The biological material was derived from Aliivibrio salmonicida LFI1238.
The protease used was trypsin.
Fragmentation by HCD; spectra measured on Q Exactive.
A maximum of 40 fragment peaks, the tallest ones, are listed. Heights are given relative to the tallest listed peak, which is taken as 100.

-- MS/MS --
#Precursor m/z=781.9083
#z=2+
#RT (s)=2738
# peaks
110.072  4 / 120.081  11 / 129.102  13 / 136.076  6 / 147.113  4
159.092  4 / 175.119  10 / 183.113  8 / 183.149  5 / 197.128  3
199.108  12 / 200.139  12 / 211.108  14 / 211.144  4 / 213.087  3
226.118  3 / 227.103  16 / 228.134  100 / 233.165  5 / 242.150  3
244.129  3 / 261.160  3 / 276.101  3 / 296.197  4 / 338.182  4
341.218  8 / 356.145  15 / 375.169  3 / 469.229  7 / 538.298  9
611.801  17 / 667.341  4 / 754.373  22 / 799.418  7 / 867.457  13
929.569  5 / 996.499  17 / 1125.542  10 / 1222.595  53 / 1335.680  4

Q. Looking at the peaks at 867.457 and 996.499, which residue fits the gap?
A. Peak-to-peak difference 129.042; matches glutamate (E), residue mass 129.043.

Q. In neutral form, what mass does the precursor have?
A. 1561.802 Da, from (m/z − 1.00728) × 2.

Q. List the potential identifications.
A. INLPEEISESIYR
Estimated confidence: 99%
Lower-ranked matches: none in contention

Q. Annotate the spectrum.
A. {"175.12": "y1", "338.18": "y2", "538.30": "y4", "667.34": "y5", "754.37": "y6", "867.46": "y7", "996.50": "y8", "1125.54": "y9", "1222.60": "y10", "611.80": "y10++", "1335.68": "y11", "228.13": "b2", "341.22": "b3", "211.11": "b2-NH3", "200.14": "a2", "183.15": "internal LP-CO", "199.11": "internal PE-CO", "211.14": "internal LP", "227.10": "internal PE", "356.15": "internal PEE", "469.23": "internal LPEE", "136.08": "Imm-Y"}

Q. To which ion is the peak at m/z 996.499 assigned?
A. m/z 996.499 is due to y8, that is, the last 8 residues (EISESIYR), charge 1+.

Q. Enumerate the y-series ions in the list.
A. y1, y2, y4, y5, y6, y7, y8, y9, y10 and y11.

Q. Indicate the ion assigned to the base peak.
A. Assignment for m/z 228.134: b2, i.e. the first 2 residues (IN), charge 1+.

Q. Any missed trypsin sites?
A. None present.